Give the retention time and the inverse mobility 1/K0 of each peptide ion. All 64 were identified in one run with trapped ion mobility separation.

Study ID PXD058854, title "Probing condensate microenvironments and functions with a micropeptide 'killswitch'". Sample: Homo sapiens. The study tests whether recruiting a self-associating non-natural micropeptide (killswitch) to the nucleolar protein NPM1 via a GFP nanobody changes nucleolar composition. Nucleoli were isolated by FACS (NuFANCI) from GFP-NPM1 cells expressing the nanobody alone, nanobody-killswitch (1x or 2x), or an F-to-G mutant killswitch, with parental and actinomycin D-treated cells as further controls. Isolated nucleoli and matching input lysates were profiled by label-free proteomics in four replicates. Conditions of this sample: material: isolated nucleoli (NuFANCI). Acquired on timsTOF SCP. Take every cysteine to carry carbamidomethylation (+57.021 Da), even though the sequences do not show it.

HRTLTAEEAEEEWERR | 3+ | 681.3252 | 23.4 min | 0.922
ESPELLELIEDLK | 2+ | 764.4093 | 61.4 min | 1.054
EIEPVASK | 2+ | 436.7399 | 14.4 min | 0.782
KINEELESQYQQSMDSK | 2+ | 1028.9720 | 24.4 min | 1.169
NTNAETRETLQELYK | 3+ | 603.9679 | 27.9 min | 0.867
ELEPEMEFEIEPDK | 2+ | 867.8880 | 42.0 min | 1.090
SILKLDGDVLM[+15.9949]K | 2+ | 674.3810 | 36.1 min | 1.017
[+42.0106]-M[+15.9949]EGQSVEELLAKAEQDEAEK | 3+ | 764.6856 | 47.2 min | 1.017
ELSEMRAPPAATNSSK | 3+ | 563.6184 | 18.6 min | 0.790
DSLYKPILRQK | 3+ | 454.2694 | 22.7 min | 0.773
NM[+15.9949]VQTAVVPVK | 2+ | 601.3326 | 23.3 min | 0.904
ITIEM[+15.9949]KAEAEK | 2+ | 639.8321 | 22.1 min | 0.954
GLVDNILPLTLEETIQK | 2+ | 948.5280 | 59.8 min | 1.176
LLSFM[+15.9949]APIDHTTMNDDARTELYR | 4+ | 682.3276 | 40.1 min | 0.934
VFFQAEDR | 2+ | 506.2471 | 25.8 min | 0.821
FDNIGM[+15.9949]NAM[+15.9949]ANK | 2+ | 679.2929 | 16.5 min | 0.951
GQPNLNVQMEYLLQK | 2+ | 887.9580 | 45.0 min | 1.108
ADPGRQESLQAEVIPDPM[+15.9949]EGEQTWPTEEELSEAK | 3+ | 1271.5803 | 42.7 min | 1.157
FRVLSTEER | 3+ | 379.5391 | 20.1 min | 0.709
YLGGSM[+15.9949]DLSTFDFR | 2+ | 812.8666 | 42.3 min | 1.043
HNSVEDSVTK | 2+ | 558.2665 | 11.6 min | 0.849
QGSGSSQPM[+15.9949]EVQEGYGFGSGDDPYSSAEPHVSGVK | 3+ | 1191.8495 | 32.9 min | 1.081
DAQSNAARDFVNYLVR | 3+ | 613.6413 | 45.0 min | 0.860
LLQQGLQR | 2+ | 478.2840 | 18.7 min | 0.819
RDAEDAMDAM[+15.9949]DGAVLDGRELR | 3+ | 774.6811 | 38.6 min | 1.008
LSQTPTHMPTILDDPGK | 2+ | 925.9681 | 33.5 min | 1.126
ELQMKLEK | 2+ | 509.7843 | 20.7 min | 0.877
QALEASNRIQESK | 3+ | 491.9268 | 14.3 min | 0.797
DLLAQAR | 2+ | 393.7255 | 19.2 min | 0.769
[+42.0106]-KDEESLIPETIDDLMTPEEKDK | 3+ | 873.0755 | 31.6 min | 0.984
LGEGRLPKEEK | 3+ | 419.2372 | 12.8 min | 0.746
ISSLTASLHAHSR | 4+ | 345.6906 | 18.7 min | 0.684
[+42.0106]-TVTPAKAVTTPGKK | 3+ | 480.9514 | 18.1 min | 0.798
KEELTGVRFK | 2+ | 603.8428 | 19.1 min | 0.916
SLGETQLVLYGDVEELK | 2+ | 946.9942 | 47.6 min | 1.223
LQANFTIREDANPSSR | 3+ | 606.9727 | 27.0 min | 0.828
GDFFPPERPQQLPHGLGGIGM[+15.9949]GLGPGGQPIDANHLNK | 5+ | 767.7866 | 42.1 min | 1.040
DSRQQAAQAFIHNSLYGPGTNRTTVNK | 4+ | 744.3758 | 32.6 min | 0.976
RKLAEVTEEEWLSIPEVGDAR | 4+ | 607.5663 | 42.9 min | 0.895
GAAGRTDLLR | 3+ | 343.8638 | 16.4 min | 0.675
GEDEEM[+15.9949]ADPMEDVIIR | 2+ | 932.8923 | 39.5 min | 1.099
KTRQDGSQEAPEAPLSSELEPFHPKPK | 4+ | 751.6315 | 30.0 min | 1.022
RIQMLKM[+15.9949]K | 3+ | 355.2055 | 23.7 min | 0.660
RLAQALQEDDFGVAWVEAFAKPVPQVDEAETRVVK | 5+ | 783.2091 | 54.6 min | 1.043
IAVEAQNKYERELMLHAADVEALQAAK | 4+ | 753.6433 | 40.7 min | 0.967
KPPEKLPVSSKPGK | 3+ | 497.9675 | 12.4 min | 0.785
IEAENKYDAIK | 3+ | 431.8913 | 17.0 min | 0.766
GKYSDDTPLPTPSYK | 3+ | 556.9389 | 25.8 min | 0.849
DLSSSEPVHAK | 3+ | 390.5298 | 14.3 min | 0.731
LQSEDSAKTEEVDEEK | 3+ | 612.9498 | 12.8 min | 0.844
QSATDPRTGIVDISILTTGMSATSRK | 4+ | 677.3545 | 46.2 min | 0.979
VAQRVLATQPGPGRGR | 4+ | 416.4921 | 14.1 min | 0.756
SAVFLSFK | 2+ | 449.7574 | 39.3 min | 0.774
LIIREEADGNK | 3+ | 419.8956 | 16.6 min | 0.725
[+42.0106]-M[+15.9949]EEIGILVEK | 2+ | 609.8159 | 43.5 min | 0.963
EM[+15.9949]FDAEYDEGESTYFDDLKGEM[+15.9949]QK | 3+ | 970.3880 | 37.7 min | 1.059
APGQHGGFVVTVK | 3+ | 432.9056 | 23.5 min | 0.755
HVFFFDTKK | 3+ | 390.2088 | 28.0 min | 0.701
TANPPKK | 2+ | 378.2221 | 11.2 min | 0.710
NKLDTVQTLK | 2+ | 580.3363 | 18.0 min | 0.912
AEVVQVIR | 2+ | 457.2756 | 25.0 min | 0.801
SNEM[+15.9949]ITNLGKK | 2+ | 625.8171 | 14.9 min | 0.943
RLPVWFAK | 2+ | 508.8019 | 36.3 min | 0.885
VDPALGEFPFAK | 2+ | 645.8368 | 44.3 min | 0.930